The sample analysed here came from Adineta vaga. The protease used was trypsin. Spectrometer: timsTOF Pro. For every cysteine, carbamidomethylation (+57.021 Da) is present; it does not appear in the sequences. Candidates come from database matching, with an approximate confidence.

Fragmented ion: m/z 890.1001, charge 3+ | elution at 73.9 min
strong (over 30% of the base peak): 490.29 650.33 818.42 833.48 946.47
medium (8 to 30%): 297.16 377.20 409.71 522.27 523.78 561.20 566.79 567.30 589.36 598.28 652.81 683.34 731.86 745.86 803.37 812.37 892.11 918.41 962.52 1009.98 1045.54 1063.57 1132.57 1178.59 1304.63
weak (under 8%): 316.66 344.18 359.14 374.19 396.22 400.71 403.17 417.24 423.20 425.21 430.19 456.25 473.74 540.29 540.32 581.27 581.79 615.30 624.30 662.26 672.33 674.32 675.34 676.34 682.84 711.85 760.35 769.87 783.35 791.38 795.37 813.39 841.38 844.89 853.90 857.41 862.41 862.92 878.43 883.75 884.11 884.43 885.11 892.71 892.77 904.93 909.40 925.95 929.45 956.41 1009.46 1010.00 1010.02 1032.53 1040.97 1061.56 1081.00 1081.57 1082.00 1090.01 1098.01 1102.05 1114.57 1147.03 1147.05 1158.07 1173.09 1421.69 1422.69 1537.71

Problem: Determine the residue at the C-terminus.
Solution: Lysine (K).

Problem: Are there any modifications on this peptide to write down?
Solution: None to report.

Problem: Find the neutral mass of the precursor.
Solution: The value is 2667.278 Da, the product of (m/z − 1.00728) and 3.

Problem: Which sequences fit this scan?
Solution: GHLDVQPAQVSDGWDTEPFVLTEK [near certain, 99%]

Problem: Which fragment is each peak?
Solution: 297.16 is QPA internal, 316.66 is b6-H2O++, 344.18 is LTE internal, 359.14 is DGW internal, 374.19 is b7++, 377.20 is y3, 396.22 is VQPA internal, 400.71 is b8-H2O++, 409.71 is b8++, 417.24 is y7++, 423.20 is b4, 456.25 is LDVQ internal, 473.74 is b9++, 490.29 is y4, 522.27 is b5, 523.78 is y9-NH3++, 566.79 is b11++, 589.36 is y5, 598.28 is PAQVSD internal, 615.30 is b12-H2O++, 624.30 is b12++, 650.33 is b6, 652.81 is b13++, 674.32 is y11-NH3++, 682.84 is y11++, 683.34 is y11++ 13C, 745.86 is b14++, 760.35 is y13-NH3++, 803.37 is b15++, 812.37 is y14++, 818.42 is b8, 833.48 is y7, 844.89 is b16-H2O++, 853.90 is b16++, 884.11 is p-H2O+++, 884.43 is p-NH3+++, 909.40 is b17-H2O++, 918.41 is b17++, 925.95 is y16++, 929.45 is b9-NH3, 946.47 is b9, 962.52 is y8, 1009.98 is y18++, 1045.54 is b10, 1063.57 is y9, 1081.00 is b20-H2O++, 1090.01 is b20++, 1114.57 is b11-H2O, 1132.57 is b11, 1178.59 is y10, 1304.63 is b13, 1421.69 is y12, 1422.69 is y12 13C

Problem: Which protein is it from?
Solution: Peptidase M20 dimerisation domain-containing protein (EDS130_LOCUS8678, A0A814K4H9, Adineta ricciae), residues 101 to 124 (shared; other genes: 4).

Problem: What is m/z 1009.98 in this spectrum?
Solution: The peak at m/z 1009.98 is assigned to y18++, which represents the last 18 residues (PAQVSDGWDTEPFVLTEK), charge 2+.

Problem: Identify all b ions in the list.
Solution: b4, b5, b6, b7, b8, b9, b10, b11, b12, b13, b14, b15, b16, b17 and b20.

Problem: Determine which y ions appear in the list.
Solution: y3, y4, y5, y7, y8, y9, y10, y11, y12, y14, y16 and y18.